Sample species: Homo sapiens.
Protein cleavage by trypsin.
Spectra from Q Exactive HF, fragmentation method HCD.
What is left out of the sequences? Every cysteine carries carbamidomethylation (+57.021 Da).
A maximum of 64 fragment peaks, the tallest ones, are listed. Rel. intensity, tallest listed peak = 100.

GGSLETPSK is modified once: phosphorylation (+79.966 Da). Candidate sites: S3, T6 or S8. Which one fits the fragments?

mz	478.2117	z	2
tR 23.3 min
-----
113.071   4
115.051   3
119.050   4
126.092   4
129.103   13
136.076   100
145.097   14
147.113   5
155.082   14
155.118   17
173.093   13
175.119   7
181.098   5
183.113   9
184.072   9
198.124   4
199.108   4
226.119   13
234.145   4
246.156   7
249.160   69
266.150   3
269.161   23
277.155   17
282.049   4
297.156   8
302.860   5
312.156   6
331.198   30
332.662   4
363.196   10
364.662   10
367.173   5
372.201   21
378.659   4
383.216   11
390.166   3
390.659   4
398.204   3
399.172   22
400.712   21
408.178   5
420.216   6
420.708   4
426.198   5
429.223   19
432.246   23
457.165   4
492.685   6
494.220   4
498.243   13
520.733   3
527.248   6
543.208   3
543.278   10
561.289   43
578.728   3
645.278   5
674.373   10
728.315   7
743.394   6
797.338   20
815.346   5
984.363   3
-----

Localized to S3: GGS[Phospho]LETPSK. The observation of y4 at 432.246, y5 at 561.289 and y6 at 674.373 is consistent with S3 and inconsistent with T6. Localization to S3 is in line with y3 at 331.198, y4 at 432.246 and y5 at 561.289; localization to S8 is not.

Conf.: 0.99
Interpreted peaks:
147.11  y1 +K
234.15  y2 +S
331.20  y3 +P
432.25  y4 +T
561.29  y5 +E
674.37  y6 +L
115.05  b2 +GG
282.05  b3 +S[Phospho]
129.10  y1-18
543.28  y5-18
743.39  y7-98
372.20  y7-98^2
400.71  y8-98^2
184.07  b3-98
297.16  b4-98
426.20  b5-98
527.25  b6-98
429.22  p-98^2